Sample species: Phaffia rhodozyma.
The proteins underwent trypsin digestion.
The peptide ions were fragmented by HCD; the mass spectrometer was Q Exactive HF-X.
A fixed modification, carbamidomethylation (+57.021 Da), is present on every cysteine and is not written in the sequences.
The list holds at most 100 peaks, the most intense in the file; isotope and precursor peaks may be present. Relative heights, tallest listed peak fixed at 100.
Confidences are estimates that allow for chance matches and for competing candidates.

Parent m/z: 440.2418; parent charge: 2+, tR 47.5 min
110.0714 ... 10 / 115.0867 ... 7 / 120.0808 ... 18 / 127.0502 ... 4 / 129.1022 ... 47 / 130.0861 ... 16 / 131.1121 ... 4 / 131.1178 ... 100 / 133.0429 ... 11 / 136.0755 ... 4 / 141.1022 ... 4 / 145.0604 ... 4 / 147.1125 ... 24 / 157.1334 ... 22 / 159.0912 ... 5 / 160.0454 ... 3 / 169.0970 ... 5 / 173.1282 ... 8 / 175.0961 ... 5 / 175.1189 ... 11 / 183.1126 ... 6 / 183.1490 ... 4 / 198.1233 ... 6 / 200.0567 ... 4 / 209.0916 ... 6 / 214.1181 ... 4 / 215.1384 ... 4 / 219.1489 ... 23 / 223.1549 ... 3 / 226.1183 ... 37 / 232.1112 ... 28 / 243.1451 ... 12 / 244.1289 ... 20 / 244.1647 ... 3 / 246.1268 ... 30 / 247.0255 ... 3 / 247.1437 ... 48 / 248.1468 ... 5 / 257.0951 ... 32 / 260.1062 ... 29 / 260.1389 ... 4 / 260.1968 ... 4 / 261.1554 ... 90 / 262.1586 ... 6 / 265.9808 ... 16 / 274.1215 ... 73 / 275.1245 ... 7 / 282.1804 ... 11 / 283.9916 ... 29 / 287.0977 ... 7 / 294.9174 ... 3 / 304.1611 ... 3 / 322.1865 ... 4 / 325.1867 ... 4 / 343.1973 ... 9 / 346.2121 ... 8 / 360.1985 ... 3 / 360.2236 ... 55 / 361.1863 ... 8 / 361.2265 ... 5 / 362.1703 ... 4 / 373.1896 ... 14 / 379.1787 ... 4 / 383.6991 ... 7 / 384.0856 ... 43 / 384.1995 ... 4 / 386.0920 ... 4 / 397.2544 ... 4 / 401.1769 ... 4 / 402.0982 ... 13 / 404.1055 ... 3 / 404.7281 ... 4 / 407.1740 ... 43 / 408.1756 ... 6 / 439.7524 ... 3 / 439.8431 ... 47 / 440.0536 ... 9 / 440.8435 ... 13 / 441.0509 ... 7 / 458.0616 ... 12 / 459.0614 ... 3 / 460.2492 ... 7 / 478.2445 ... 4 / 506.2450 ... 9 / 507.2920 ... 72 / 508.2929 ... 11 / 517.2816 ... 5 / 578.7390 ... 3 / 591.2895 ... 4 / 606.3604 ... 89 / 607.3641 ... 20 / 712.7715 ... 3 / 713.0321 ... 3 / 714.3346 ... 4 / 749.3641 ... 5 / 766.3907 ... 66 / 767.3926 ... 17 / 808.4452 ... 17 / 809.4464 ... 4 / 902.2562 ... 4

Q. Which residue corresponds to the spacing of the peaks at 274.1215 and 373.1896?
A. A residue mass of 99.0684, that of valine (V), matches the observed gap of 99.0681.

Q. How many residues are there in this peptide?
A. The peptide is 7 residues long.

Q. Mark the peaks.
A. y1 +K at 147.1125, y2 +N at 261.1554, y3 +V at 360.2236, y4 +F at 507.2920, y5 +V at 606.3604, y6 +C at 766.3907, y6++ at 383.6991, b2 +LC at 274.1215, b3 +V at 373.1896, y1-H2O at 129.1022, y1-NH3 at 130.0861, y2-H2O at 243.1451, y2-NH3 at 244.1289, y3-NH3 at 343.1973, y6-NH3 at 749.3641, a2 at 246.1268, int VN at 214.1181, int VF-CO at 219.1489, int CV-CO at 232.1112, int VF at 247.1437, int CV at 260.1062, int VFV at 346.2121, int FVN at 361.1863, int CVF at 407.1740, int CVFV at 506.2450, immonium F at 120.0808, immonium C(cam) at 133.0429, int VF isotope at 248.1468, y2 isotope at 262.1586, b2 isotope at 275.1245, y3 isotope at 361.2265, y6++ isotope at 384.1995, int CVF isotope at 408.1756, y4 isotope at 508.2929, y5 isotope at 607.3641, y6 isotope at 767.3926

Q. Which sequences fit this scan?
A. {"LCVFVNK": 0.99}

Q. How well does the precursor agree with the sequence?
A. m/z calculated: 440.2415. Resulting error: +0.7 ppm.

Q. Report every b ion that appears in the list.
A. b2 and b3.

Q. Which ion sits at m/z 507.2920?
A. Ion: y4. m/z: 507.2920. Corresponds to the last 4 residues (FVNK), charge 1+.

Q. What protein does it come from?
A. Elongation factor Tu (A0A0F7SMP1), residues 201 to 207.